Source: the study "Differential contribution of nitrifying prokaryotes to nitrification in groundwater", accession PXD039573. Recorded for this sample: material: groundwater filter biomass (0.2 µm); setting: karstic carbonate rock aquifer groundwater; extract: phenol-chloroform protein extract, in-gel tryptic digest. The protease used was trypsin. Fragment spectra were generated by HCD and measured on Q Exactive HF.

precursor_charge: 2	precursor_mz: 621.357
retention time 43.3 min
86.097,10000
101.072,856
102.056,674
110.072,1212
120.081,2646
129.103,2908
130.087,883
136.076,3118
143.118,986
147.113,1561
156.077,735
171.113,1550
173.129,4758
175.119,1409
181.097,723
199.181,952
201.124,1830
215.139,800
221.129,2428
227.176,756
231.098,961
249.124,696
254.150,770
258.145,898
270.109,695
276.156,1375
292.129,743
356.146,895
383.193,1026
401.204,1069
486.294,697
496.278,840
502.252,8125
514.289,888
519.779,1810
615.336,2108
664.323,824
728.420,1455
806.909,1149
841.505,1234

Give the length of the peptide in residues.
It contains 11 residues.

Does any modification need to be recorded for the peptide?
Negative.

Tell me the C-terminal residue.
Lysine [K].

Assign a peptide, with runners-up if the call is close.
- IGTELIIPEEK	99%

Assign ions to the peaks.
147.113 (y1), 276.156 (y2), 502.252 (y4), 615.336 (y5), 728.420 (y6), 841.505 (y7), 171.113 (b2), 401.204 (b4), 514.289 (b5), 129.103 (y1-H2O), 130.087 (y1-NH3), 258.145 (y2-H2O), 254.150 (b3-H2O), 383.193 (b4-H2O), 496.278 (b5-H2O), 143.118 (a2), 486.294 (a5), 199.181 (int LI-CO), 227.176 (int LI), 231.098 (int TE), 356.146 (int PEE), 86.097 (imm. L/I), 102.056 (imm. E)